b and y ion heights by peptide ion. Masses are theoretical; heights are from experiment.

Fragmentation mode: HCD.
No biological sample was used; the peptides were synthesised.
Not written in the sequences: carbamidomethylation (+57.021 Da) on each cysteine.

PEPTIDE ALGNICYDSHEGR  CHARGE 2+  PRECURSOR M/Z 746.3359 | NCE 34
175.119 ... 65 [y1]
185.128 ... 188 [b2]
232.140 ... 165 [y2]
242.150 ... 68 [b3]
356.193 ... 170 [b4]
361.183 ... 93 [y3]
432.186 ... 16 [y7^2]
469.277 ... 68 [b5]
498.242 ... 65 [y4]
512.201 ... 77 [y8^2]
568.743 ... 34 [y9^2]
585.274 ... 407 [y5]
625.765 ... 44 [y10^2]
654.275 ... 66 [y11^2]
700.301 ... 254 [y6]
710.817 ... 18 [y12^2]
863.364 ... 392 [y7]
1023.395 ... 999 [y8]
1136.479 ... 217 [y9]
1250.522 ... 52 [y10]
1307.543 ... 232 [y11]

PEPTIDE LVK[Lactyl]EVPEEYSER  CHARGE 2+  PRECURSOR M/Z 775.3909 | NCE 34
175.119 ... 186 [y1]
213.160 ... 55 [b2]
304.162 ... 12 [y2]
391.194 ... 19 [y3]
413.276 ... 188 [b3]
455.201 ... 29 [y7^2]
542.318 ... 100 [b4]
554.257 ... 75 [y4]
669.315 ... 8 [y10^2]
683.299 ... 73 [y5]
812.342 ... 35 [y6]
909.395 ... 999 [y7]
1008.463 ... 283 [y8]
1137.506 ... 301 [y9]
1337.622 ... 176 [y10]

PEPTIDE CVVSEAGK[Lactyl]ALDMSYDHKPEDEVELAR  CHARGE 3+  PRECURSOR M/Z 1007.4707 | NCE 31
175.119 ... 168 [y1]
246.156 ... 75 [y2]
294.179 ... 9 [y5^2]
359.240 ... 125 [y3]
416.214 ... 42 [y7^2]
488.283 ... 69 [y4]
587.351 ... 91 [y5]
593.309 ... 62 [y10^2]
601.790 ... 21 [b11^2]
661.839 ... 32 [y11^2]
703.308 ... 51 [b7]
716.394 ... 212 [y6]
719.352 ... 10 [y12^2]
800.884 ... 9 [y13^2]
831.421 ... 24 [y7]
844.400 ... 74 [y14^2]
849.871 ... 11 [b15^2]
903.424 ... 16 [b8]
909.920 ... 226 [y15^2]
960.463 ... 87 [y8]
967.433 ... 352 [y16^2]
982.448 ... 10 [b17^2]
1023.975 ... 398 [y17^2]
1030.974 ... 134 [b18^2]
1057.516 ... 866 [y9]
1059.494 ... 677 [y18^2]
1153.009 ... 61 [b20^2]
1159.552 ... 360 [y19^2]
1185.611 ... 136 [y10]
1188.063 ... 622 [y20^2]
1202.572 ... 24 [b11]
1223.581 ... 388 [y21^2]
1288.103 ... 389 [y22^2]
1322.670 ... 292 [y11]
1331.619 ... 999 [y23^2]
1381.153 ... 529 [y24^2]
1388.128 ... 16 [b24^2]
1430.687 ... 38 [y25^2]
1437.697 ... 71 [y12]
1600.760 ... 21 [y13]
1818.833 ... 32 [y15]